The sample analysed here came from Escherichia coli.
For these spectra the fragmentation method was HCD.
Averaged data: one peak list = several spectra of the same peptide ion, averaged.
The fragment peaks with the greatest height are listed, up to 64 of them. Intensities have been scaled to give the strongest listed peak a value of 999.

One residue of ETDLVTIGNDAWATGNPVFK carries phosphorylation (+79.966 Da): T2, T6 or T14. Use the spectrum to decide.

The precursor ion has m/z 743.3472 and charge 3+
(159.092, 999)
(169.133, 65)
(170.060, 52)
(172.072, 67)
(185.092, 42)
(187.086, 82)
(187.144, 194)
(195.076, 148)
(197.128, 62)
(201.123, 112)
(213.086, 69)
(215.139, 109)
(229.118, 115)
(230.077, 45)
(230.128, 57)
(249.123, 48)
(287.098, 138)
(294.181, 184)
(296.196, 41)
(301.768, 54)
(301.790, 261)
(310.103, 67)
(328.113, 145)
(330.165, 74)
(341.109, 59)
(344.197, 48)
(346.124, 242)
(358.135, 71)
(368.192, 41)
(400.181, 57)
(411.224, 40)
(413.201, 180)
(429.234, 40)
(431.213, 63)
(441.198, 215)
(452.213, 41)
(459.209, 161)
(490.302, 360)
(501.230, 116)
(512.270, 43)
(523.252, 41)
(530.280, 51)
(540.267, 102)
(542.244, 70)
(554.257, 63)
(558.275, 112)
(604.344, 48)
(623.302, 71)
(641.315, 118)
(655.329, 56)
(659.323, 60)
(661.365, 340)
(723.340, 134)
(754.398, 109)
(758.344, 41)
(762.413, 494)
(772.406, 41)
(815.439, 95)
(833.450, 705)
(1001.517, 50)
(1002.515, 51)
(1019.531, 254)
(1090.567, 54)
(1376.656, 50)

The answer is T6, corresponding to ETDLVT[Phospho]IGNDAWATGNPVFK. The ion evidence from b3 at 346.124, b4 at 459.209 and b5 at 558.275 matches a modified T6 and not a modification on T2. The observation of y7 at 762.413, y8 at 833.450 and y9 at 1019.531 is consistent with T6 and inconsistent with T14.

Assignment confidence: 99%
Fragment matches:
- 159.09: immonium W
- 172.07: internal-GN
- 197.13: y3²⁺
- 201.12: internal-DL-CO
- 213.09: b2-H2O
- 229.12: internal-DL
- 230.08: internal-ND
- 287.10: internal-GND
- 294.18: y2
- 328.11: b3-H2O
- 330.17: internal-TDL
- 344.20: internal-PVF
- 346.12: b3
- 358.14: internal-GNDA
- 368.19: internal-GNPV
- 400.18: internal-IGND
- 429.23: internal-TDLV
- 431.21: a4
- 441.20: b4-H2O
- 459.21: b4
- 490.30: y4
- 530.28: a5
- 540.27: b5-H2O
- 558.28: b5
- 604.34: y5
- 641.32: b6-H3PO4
- 661.37: y6
- 754.40: b7-H3PO4
- 762.41: y7
- 815.44: y8-H2O
- 833.45: y8
- 1001.52: y9-H2O
- 1002.52: y9-H2O 13C
- 1019.53: y9
- 1090.57: y10
- 1376.66: y13